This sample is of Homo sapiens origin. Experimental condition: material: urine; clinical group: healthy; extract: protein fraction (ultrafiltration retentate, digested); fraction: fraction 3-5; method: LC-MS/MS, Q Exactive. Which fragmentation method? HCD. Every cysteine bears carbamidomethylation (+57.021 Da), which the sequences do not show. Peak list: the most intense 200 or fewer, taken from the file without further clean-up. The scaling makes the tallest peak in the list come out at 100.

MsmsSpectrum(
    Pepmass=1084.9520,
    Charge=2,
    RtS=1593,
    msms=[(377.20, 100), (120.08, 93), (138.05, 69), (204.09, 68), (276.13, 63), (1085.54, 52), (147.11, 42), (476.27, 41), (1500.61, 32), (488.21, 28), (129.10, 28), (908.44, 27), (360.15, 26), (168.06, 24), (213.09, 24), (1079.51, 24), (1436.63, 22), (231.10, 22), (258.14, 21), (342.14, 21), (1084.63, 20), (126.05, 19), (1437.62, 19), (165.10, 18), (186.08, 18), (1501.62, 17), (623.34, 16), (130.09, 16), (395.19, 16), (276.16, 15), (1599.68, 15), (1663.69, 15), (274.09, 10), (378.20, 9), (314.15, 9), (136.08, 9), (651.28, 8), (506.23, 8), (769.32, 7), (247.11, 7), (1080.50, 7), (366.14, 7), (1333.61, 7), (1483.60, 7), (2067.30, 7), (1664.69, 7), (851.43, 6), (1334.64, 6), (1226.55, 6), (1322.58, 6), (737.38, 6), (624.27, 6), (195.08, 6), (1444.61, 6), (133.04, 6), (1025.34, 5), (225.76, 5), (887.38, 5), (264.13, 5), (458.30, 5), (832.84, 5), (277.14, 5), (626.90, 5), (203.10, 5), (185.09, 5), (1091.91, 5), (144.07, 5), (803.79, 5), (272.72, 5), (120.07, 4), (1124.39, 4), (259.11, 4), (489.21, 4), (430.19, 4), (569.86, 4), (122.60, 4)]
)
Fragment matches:
147.11  y1 +K
276.16  y2 +E
377.20  y3 +T
476.27  y4 +V
623.34  y5 +F
737.38  y6 +N
851.43  y7 +N
908.44  y8 +G
1079.51  y10 +GN
1226.55  y11 +M[Oxidation]
1500.61  y14 +GGC
1663.69  y15 +Y
231.10  b2 +ET
506.23  b4 +FQ
129.10  y1-18
130.09  y1-17
258.14  y2-18
1322.58  y12-64
1436.63  y14-64
1483.60  y14-17
1599.68  y15-64
887.38  y16-18(2+)
213.09  b2-18
360.15  b3-18
488.21  b4-18
489.21  b4-17
651.28  b5-18
203.10  a2
120.08  imm(F)
133.04  imm(C(cam))
136.08  imm(Y)
378.20  y3 M+1
1080.50  y10 M+1
1437.62  y14-64 M+1
1501.62  y14 M+1
1664.69  y15 M+1
Best candidate: ETFQYGGCM[Oxidation]GNGNNFVTEK [confident, 99%]
Formula: C91H133N25O33S2
Theoretical neutral mass: 2167.8939 Da
Intensity explained: 57%
Backbone bonds with an ion: 13 of 18
Protein match: Protein AMBP (AMBP, P02760)
Residues: 257-275
Taxon: Homo sapiens
Order not fixed by the main ion series: E1-T2, F3-Q4, G6-C8, G10-N11